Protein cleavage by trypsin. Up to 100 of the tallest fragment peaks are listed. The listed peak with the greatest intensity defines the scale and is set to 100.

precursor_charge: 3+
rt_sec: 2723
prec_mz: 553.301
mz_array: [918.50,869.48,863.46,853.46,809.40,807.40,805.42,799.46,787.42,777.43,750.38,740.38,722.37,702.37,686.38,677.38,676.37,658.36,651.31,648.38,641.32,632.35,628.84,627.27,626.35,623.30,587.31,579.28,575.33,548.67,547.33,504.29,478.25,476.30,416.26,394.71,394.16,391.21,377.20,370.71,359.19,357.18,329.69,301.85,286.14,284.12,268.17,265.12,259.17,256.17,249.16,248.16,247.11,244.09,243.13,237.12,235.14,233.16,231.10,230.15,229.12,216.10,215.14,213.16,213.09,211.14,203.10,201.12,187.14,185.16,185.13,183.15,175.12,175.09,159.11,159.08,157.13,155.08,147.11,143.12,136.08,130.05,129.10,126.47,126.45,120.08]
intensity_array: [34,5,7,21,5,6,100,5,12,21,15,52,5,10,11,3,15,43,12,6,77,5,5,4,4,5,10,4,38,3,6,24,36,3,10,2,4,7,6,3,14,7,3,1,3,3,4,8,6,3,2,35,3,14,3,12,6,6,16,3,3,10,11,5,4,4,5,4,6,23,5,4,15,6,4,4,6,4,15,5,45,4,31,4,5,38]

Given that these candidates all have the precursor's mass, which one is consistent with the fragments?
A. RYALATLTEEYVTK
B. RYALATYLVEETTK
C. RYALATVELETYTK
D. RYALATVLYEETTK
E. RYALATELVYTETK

Candidate E: RYALATELVYTETK.

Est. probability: 99%
Interpreted peaks:
805.42,b7
641.32,y5
740.38,y6
136.08,imm(Y)
658.36,b6-H2O
575.33,b5
478.25,y4
248.16,y2
918.50,b8
129.10,y1-H2O
504.29,b4
185.16,internal LV-CO
777.43,a7
853.46,y7
231.10,internal TE
147.11,y1
676.37,b6
359.19,y3-H2O
787.42,b7-H2O
237.12,internal YT-CO
215.14,internal EL-CO
265.12,internal YT
391.21,b3
547.33,a5
377.20,y3
157.13,internal AL-CO
648.38,a6
213.16,internal LV
185.13,internal AL
623.30,y5-H2O
203.10,internal TE-CO
632.35,b11-H2O++
722.37,y6-H2O
213.09,internal TE-H2O
476.30,a4
256.17,internal ALA
243.13,internal EL
230.15,y2-H2O
329.69,b6-H2O++
247.11,internal YT-H2O